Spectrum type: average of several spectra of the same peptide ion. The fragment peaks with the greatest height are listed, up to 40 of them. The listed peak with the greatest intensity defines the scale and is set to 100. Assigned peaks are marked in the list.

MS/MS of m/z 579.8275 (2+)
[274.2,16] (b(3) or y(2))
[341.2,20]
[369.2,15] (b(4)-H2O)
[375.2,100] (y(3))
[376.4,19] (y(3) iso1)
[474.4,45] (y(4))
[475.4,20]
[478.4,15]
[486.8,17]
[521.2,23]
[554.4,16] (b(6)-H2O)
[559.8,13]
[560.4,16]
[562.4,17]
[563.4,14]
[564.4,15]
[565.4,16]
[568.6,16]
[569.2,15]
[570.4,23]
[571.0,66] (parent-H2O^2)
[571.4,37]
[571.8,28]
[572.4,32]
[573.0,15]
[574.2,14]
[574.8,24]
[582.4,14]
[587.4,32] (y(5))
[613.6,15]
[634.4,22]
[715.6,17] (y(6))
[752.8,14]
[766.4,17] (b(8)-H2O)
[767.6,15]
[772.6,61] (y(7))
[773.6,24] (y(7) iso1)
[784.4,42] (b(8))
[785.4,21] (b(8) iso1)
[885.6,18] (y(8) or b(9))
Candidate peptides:
  ADSIGQLVTVR - 0.99
Calculated monoisotopic mass: 1157.6404 Da; Cleavages seen: 5 of 10; Residues the ladder does not order: A1-I4, T9-R11

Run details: Sample species: Danio rerio. The peptide ions were fragmented by CID. The fragment scans are low resolution (about ±0.5 m/z).